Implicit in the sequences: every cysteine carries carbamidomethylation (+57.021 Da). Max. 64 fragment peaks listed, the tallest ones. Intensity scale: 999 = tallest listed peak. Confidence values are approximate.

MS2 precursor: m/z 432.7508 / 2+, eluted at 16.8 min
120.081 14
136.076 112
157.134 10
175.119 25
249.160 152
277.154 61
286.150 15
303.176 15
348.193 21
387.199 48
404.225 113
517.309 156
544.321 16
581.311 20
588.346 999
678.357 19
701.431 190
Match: YLAITGAR
Estimated confidence: 0.99
PTMs: none
Bond coverage: 6 of 7
From protein: 3-hydroxyisobutyryl-CoA hydrolase (PPAR00522_LOCUS14719, A0A7S0YNW8)
Neutral mass: 863.487 Da
Explained peaks:
120.081 14 ?
136.076 112 immonium Y
157.134 10 ?
175.119 25 y1+
249.160 152 a2+
277.154 61 b2+
286.150 15 y3-NH3+
303.176 15 y3+
348.193 21 b3+
387.199 48 y4-NH3+
404.225 113 y4+
517.309 156 y5+
544.321 16 ?
581.311 20 ?
588.346 999 y6+
678.357 19 ?
701.431 190 y7+

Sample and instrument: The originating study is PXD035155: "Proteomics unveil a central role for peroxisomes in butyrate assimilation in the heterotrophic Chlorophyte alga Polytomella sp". Sample: Polytomella sp. SAG 198.80. The proteins had been digested by trypsin. Recorded on Q Exactive HF.